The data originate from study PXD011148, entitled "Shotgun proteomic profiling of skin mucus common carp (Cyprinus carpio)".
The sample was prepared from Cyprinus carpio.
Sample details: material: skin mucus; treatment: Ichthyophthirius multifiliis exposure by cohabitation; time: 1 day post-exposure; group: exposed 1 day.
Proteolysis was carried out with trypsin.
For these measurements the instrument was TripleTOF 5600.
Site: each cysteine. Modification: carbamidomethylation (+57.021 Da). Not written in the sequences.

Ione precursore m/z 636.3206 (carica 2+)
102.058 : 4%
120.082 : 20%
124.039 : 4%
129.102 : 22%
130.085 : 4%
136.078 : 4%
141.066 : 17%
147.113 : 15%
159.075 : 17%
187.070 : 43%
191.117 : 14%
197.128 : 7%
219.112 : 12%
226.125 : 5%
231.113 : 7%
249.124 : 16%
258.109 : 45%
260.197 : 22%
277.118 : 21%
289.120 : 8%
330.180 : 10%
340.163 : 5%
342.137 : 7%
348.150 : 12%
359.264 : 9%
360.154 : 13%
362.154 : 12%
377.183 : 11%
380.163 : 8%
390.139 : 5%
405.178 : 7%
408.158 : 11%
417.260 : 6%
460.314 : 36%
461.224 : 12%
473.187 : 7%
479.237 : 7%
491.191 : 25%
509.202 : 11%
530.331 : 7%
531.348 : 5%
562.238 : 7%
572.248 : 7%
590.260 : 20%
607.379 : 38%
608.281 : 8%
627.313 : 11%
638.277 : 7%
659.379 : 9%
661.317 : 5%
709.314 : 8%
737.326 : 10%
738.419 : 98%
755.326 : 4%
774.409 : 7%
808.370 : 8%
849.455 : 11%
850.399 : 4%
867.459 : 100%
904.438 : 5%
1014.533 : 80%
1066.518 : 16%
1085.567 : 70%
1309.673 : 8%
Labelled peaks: 120.082: imm. F; 129.102: y1-H2O; 130.085: y1-NH3; 147.113: y1; 159.075: a2; 187.070: b2; 191.117: internal AF-CO; 219.112: internal AF; 231.113: internal FT-H2O; 249.124: internal FT; 258.109: b3; 260.197: y2; 277.118: internal FE; 359.264: y3; 362.154: internal MFT-H2O; 377.183: a4; 380.163: internal MFT; 405.178: b4; 408.158: internal FEM; 460.314: y4; 509.202: internal EMFT; 607.379: y5; 627.313: precursor-H2O 2+; 738.419: y6; 849.455: y7-H2O; 867.459: y7; 1014.533: y8; 1085.567: y9
Best hit: GEAFEMFTVIK
Reliability: 99%
Modified residues: none | Calculated mass: 1270.6268 Da | Precursor error: -0.1 ppm | Bond coverage: 9 of 10 | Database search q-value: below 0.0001 | Source protein: Uncharacterized protein lgals4 isoform X3 (lgals4, A0A9R0BDJ3) | Species: Cyprinus carpio